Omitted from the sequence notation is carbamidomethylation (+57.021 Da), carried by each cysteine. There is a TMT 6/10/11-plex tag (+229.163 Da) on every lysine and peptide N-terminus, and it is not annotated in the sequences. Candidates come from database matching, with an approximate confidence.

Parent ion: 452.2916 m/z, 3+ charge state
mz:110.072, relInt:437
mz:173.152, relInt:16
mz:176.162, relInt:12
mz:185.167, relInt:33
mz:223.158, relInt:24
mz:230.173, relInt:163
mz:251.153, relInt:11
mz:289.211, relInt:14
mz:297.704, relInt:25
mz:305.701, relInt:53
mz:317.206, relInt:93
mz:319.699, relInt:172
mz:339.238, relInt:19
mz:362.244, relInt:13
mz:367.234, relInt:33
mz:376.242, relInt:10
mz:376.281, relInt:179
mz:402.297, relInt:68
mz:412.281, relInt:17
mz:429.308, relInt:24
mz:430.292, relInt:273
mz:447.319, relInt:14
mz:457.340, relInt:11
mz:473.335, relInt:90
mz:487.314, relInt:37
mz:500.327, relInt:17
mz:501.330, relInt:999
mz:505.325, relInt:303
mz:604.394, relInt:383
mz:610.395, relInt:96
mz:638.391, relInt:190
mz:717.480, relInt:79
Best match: SIAHIVEK
Certainty: near certain, 99%
Not ruled out: none
Modified residues: only the fixed ones
Formula: C56[13C]8H109N13[15N]2O16
Theoretical neutral mass: 1353.8386 Da
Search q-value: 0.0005
Protein's organism: Desulfitobacterium hafniense
Neutral mass: 1353.853 Da
Interpreted peaks: 110.072 imm(H), 223.158 int HI-CO, 230.173 cleaved tag, 251.153 int HI, 289.211 a(1)+, 317.206 b(1)+, 319.699 b(4)++, 367.234 b(5)-H2O++, 376.242 b(5)++, 376.281 y(1)+, 402.297 a(2)+, 412.281 b(2)-H2O+, 430.292 b(2)+, 473.335 a(3)+, 487.314 y(2)-H2O+, 501.330 b(3)+, 505.325 y(2)+, 604.394 y(3)+, 610.395 a(4)+, 638.391 b(4)+, 717.480 y(4)+

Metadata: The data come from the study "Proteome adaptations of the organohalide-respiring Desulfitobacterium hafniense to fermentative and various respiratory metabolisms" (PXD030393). Sample: Desulfitobacterium hafniense DCB-2. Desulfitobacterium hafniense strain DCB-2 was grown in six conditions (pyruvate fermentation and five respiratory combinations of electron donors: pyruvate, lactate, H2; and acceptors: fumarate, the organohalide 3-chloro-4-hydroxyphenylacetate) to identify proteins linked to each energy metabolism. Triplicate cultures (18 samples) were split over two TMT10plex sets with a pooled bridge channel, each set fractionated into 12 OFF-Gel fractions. Cell pellets sonicated, SDS-solubilised, FASP digestion with Lys-C/trypsin, TMT10plex labelling, pooled, OFF-Gel fractionation into 12 fractions; nano RP C18 LC on Orbitrap Fusion Lumos, top-speed DDA with HCD. Conditions of this sample: strain: DCB-2; material: cells; extract: OFF-Gel peptide fraction; fraction: 09. Proteolytic enzyme: trypsin. Spectra were recorded on Orbitrap Fusion Lumos using HCD fragmentation.